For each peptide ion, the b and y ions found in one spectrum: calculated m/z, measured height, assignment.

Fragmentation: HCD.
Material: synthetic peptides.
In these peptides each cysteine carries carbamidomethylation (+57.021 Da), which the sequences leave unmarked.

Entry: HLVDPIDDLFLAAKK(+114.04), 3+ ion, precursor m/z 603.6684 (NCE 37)
251.150	41	b2
261.156	56	y1
281.653	6	b5++
338.195	9	b6++
350.219	20	b3
389.251	67	y2
395.708	5	b7++
453.222	3	b8++
460.288	56	y3
465.246	100	b4
531.325	84	y4
562.298	60	b5
644.409	53	y5
675.382	16	b6
790.409	11	b7
791.477	24	y6
904.561	2	y7
905.436	82	b8
1018.520	28	b9
1134.615	3	y9
1165.589	8	b10

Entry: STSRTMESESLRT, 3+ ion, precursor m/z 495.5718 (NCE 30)
120.066	7	y1
189.087	21	b2
238.645	2	y4++
276.167	9	y2
332.658	2	b6++
346.682	2	y6++
389.251	10	y3
397.179	3	b7++
432.220	2	b4
440.695	3	b8++
476.283	64	y4
533.268	7	b5
605.325	22	y5
648.814	100	y11++
664.308	17	b6
683.325	3	b12++
692.357	44	y6
699.338	22	y12++
793.351	19	b7
821.400	11	y7
880.383	7	b8
1009.425	2	b9

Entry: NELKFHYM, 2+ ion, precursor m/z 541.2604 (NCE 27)
150.058	12	y1
244.093	87	b2
313.122	73	y2
357.177	31	b3
385.203	29	b6++
419.718	23	y6++
450.181	26	y3
466.735	41	b7++
484.239	20	y7++
485.272	5	b4
597.249	52	y4
632.340	11	b5
725.344	60	y5
769.399	80	b6
838.428	100	y6
932.462	5	b7
967.471	9	y7

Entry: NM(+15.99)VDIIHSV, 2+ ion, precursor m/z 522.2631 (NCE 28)
118.086	2	y1
205.118	15	y2
228.134	20	y4++
262.086	100	b2
342.177	58	y3
361.154	13	b3
420.208	5	b7++
455.261	28	y4
463.724	5	b8++
465.242	12	y8++
476.181	11	b4
568.345	20	y5
589.265	7	b5
683.372	97	y6
702.349	4	b6
782.441	84	y7
839.408	2	b7
929.476	3	y8

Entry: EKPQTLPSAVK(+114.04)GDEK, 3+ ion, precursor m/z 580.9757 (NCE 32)
147.113	10	y1
258.145	30	b2
276.155	35	y2
345.674	6	y5++
349.198	3	b6++
355.198	5	b3
391.182	5	y3
395.209	14	y6++
430.727	4	y7++
448.204	52	y4
483.256	5	b4
522.770	55	y9++
584.304	22	b5
690.342	87	y5
697.388	33	b6
733.386	11	b13++
742.391	19	y13++
789.410	43	y6
860.447	31	y7
881.473	6	b8
947.479	46	y8
952.510	19	b9
1044.532	100	y9
1051.578	5	b10
1157.616	4	y10
1258.664	6	y11

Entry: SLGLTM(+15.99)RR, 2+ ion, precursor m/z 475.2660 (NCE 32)
175.119	100	y1
201.123	95	b2
258.145	96	b3
290.155	3	y4++
331.220	13	y2
346.697	8	y5++
371.229	21	b4
375.208	28	y6++
431.750	21	y7++
478.255	6	y3
579.303	9	y4
749.409	19	y6
775.413	14	b7

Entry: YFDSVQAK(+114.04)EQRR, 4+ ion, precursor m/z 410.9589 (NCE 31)
175.119	11	y1
230.143	5	y3++
294.664	2	y4++
311.139	13	b2
415.733	13	y5++
426.166	14	b3
451.252	86	y6++
459.279	5	y3
513.198	12	b4
515.281	100	y7++
564.815	18	y8++
608.331	43	y9++
665.845	36	y10++

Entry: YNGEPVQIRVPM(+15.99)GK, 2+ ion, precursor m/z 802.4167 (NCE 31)
147.113	13	y1
204.134	9	y2
278.114	39	b2
335.135	26	b3
448.222	26	y4
464.178	22	b4
570.832	70	y10++
663.864	17	y12++
703.392	22	y6
720.885	13	y13++
816.476	17	y7
944.535	13	y8
1140.656	100	y10
1156.611	17	b10
1326.720	13	y12

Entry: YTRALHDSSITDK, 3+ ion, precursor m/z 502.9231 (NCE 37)
147.113	56	y1
262.140	51	y2
265.118	4	b2
363.187	59	y3
371.703	47	b6++
421.219	22	b3
429.217	95	b7++
451.714	12	y8++
472.733	55	b8++
476.271	10	y4
492.257	34	b4
508.256	9	y9++
516.249	45	b9++
563.304	15	y5
572.791	3	b10++
605.341	100	b5
621.826	1	y11++
650.336	30	y6
672.349	8	y12++
680.828	4	b12++
742.399	21	b6
765.362	33	y7
857.426	13	b7
902.421	4	y8
944.458	3	b8
1031.490	8	b9
1144.575	1	b10

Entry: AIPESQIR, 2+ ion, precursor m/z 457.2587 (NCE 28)
175.119	1	y1
185.128	5	b2
365.198	100	y6++
503.294	13	y4
632.336	9	y5
729.389	30	y6

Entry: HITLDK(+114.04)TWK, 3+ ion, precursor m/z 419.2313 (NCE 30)
147.113	54	y1
251.150	100	b2
333.192	56	y2
338.692	2	y4++
352.198	61	b3
411.727	5	b6++
434.240	76	y3
462.251	3	b7++
465.282	26	b4
580.309	44	b5
676.378	15	y4
791.405	16	y5
904.489	2	y6
923.495	2	b7

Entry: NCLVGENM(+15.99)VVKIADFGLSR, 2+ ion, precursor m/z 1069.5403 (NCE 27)
175.119	18	y1
275.081	56	b2
388.165	82	b3
432.257	15	y4
487.233	38	b4
579.325	100	y5
694.352	19	y6
765.389	57	y7
826.427	43	y15++
875.961	24	y16++
878.473	40	y8
932.503	17	y17++
1006.568	45	y9
1012.519	16	y18++
1033.444	12	b9
1105.636	44	y10
1132.513	21	b10
1204.705	16	y11
1465.783	23	y13
1559.756	27	b14
1651.847	49	y15

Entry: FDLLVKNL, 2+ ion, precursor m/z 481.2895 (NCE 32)
132.102	15	y1
246.145	22	y2
263.103	100	b2
374.240	83	y3
376.187	50	b3
473.308	62	y4
489.271	14	b4
586.392	27	y5
699.476	31	y6
716.434	5	b6
814.503	18	y7
830.477	5	b7